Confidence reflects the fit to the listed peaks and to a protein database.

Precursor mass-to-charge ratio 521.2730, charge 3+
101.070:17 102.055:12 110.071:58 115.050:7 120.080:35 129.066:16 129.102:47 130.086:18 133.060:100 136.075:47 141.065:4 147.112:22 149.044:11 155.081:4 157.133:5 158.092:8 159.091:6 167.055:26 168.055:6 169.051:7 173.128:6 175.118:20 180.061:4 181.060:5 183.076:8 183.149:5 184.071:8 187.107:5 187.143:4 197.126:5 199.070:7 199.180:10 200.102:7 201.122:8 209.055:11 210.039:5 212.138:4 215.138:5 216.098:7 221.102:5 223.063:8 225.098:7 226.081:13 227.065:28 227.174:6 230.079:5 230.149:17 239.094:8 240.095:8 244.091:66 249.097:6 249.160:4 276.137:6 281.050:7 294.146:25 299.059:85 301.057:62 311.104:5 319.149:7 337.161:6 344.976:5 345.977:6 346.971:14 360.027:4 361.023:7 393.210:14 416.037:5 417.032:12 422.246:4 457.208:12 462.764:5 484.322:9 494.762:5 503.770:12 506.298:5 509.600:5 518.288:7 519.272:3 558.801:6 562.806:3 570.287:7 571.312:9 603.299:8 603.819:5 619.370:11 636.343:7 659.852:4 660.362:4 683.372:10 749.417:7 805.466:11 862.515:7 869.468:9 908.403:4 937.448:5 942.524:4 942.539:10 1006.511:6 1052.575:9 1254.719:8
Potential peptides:
* DQIAQHSVLLYM[Oxidation]K - 0.99
Chemical formula: C69H112N18O21S
Calculated monoisotopic mass: 1560.7970 Da
Precursor mass error: +0.1 ppm
Explained intensity: 37%
Bond coverage: 8 of 12
Precursor neutral mass: 1560.797 Da
Residues the ladder does not order: D1-Q2, I3-Q5, S7-V8
Peaks accounted for:
101.070 immonium Q
110.071 immonium H
129.102 y1-H2O
130.086 y1-NH3
136.075 immonium Y
147.112 y1
216.098 a2
226.081 b2-H2O
227.065 b2-NH3
230.149 y2-CH4SO
244.091 b2
276.137 y2-H2O
294.146 y2
337.161 int(AQH)
393.210 y3-CH4SO
457.208 y3
494.762 y8-H2O++
503.770 y8++
558.801 y9-H2O++
570.287 y4
659.852 y11++
683.372 y5
869.468 y7
942.539 y8-CH4SO

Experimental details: Digestion protease: trypsin. Acquired on Q Exactive. Fragments with a clear isotope pattern were recalculated as singly charged ions.